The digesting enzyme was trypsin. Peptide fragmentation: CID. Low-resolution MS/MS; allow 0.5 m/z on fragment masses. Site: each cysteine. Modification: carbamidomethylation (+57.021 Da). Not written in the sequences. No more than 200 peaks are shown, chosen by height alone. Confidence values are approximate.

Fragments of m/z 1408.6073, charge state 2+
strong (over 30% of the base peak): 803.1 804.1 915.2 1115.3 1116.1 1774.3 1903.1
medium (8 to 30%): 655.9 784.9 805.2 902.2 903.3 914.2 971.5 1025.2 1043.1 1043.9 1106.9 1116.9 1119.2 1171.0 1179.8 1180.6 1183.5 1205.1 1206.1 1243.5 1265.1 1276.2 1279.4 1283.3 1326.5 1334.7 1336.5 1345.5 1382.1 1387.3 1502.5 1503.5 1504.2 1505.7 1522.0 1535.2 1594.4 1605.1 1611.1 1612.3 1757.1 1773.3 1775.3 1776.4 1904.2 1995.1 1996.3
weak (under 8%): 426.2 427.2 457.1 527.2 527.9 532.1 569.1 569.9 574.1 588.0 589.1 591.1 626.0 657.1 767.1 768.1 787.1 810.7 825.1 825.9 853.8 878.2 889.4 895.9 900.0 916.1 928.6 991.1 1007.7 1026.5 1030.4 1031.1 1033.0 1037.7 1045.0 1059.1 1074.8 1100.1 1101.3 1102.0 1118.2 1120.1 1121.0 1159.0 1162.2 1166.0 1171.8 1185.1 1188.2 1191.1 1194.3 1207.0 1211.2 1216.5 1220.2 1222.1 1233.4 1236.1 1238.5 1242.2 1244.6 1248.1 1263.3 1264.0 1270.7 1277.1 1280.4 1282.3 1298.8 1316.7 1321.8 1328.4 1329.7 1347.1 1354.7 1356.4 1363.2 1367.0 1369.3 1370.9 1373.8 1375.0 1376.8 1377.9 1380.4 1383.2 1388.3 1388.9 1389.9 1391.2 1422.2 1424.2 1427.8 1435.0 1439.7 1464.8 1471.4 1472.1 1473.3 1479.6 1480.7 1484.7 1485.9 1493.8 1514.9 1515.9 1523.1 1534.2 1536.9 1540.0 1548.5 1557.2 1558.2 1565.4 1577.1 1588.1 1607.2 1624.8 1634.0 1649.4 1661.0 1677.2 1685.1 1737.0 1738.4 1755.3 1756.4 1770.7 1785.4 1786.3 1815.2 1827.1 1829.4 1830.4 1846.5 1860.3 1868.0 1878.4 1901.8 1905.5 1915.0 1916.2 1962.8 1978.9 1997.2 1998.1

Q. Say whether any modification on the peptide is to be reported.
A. No.

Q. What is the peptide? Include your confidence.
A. EEAEQPTEEPAAEEASSEVPAEKTEE - very high

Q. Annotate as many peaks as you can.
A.
569.1,b5-H2O
569.9,b5-NH3
655.9,a6
767.1,b7-H2O
768.1,b7-NH3
784.9,b7
803.1,y7
804.1,y7 isotope
902.2,y8
903.3,y8 isotope
914.2,b8
1025.2,b9-H2O
1043.1,b9
1043.9,b9 isotope
1115.3,y21²⁺
1194.3,b11-NH3
1205.1,y11
1211.2,b11
1265.1,b12-NH3
1276.2,y12
1277.1,y12 isotope
1279.4,y24²⁺
1282.3,b12
1594.4,b15-NH3
1773.3,y17

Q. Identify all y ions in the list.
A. y7, y8, y11, y12, y17, y21 and y24.

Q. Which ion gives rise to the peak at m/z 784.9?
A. For m/z 784.9, the assignment is b7: the first 7 residues (EEAEQPT), charge 1+.